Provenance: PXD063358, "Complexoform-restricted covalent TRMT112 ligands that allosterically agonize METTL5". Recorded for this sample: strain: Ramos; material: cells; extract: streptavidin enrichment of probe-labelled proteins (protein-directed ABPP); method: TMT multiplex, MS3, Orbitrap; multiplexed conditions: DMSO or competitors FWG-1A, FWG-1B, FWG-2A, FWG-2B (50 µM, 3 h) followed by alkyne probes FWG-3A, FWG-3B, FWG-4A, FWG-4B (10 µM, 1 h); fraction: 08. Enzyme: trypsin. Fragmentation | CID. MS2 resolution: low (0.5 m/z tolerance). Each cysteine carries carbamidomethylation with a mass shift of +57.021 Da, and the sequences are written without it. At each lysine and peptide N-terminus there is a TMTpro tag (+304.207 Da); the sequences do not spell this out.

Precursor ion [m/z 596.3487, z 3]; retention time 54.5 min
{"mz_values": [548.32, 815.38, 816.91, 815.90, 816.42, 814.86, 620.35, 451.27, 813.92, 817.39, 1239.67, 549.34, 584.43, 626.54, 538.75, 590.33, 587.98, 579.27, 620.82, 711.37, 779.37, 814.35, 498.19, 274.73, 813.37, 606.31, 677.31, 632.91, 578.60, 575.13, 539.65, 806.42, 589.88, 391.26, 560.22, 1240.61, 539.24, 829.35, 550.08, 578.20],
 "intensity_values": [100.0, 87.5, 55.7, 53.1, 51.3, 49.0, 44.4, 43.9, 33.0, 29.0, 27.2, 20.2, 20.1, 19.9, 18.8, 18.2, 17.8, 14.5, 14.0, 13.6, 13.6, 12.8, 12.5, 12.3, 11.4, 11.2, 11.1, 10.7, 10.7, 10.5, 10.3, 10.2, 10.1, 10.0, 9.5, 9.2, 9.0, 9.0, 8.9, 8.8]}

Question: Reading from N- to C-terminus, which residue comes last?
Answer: Lysine, i.e. K.

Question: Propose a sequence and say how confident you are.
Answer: EREFPLYPK
Match probability: 0.99
Could also be: none

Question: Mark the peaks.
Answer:
548.32	y2
620.35	b7++
451.27	y1
1239.67	b7
549.34	y2 isotope
538.75	b6++
590.33	b2
711.37	y3
274.73	y2++
677.31	y8++
1240.61	b7 isotope

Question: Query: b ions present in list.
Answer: b2, b6 and b7.